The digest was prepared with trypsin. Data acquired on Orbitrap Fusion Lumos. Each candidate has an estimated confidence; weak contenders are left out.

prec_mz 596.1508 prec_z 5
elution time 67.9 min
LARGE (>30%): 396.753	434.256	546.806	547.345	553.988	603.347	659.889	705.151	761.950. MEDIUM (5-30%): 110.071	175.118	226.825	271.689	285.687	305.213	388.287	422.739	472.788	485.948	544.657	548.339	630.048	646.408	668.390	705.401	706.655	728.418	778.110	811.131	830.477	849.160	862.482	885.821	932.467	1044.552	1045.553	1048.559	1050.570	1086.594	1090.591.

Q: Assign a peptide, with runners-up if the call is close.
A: [+304.2071]-EIVSELNK[+304.2071]HIIGQDNAK[+304.2071]R
Confidence: 99%

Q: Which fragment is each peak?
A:
  110.071 immonium H
  175.118 y1
  226.825 y3(3+)
  305.213 whole tag
  396.753 y4(2+)
  434.256 b1
  485.948 y10(3+)
  546.806 y7(2+)
  603.347 y8(2+)
  630.048 y11(3+)
  646.408 b3
  659.889 y9(2+)
  728.418 y10(2+)
  862.482 b5

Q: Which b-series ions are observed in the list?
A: b1, b3 and b5.

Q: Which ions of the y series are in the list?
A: y1, y3, y4, y7, y8, y9, y10 and y11.